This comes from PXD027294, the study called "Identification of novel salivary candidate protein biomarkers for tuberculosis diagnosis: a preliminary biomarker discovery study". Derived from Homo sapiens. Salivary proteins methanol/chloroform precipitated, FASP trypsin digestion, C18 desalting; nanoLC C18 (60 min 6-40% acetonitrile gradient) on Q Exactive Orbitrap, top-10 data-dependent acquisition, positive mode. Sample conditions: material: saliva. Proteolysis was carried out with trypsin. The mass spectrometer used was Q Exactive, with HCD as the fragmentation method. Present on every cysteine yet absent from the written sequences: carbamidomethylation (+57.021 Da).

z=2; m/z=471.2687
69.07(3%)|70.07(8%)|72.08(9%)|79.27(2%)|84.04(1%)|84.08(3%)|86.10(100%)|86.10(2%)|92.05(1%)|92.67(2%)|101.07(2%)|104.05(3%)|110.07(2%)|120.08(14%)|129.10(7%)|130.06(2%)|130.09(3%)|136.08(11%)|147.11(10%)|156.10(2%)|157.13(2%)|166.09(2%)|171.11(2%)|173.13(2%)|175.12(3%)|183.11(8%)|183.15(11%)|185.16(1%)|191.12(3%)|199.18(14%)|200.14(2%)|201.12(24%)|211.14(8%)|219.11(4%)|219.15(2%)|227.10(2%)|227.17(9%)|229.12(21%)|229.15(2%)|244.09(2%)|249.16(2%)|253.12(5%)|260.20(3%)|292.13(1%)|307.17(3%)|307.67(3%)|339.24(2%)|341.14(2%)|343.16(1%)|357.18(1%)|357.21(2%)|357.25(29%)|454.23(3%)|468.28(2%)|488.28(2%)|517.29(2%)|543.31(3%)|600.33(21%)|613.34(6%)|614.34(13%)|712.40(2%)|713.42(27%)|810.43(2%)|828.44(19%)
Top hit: IDLGGEPIK - firm
Modifications: none; Calculated mass: 940.5229 Da; Precursor mass error: -0.1 ppm; Matched intensity: 68%; Backbone bonds with an ion: 7 of 8; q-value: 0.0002; Termini: one end was not made by the enzyme
Assigned peaks: P immonium at 70.07, E-18 immonium at 84.04, K-17 immonium at 84.08, L/I immonium at 86.10, y1-18 at 129.10, y1-17 at 130.09, y1 at 147.11, int LG at 171.11, int PI-28 at 183.15, a2 at 201.12, int PI at 211.14, int EP at 227.10, b2 at 229.12, int GGE at 244.09, y2 at 260.20, y3-18 at 339.24, int GGEP at 341.14, int DLGG at 343.16, int LGGE at 357.18, y3 at 357.25, y4-18 at 468.28, y5 at 543.31, y6 at 600.33, y7 at 713.42, y8-18 at 810.43, y8 at 828.44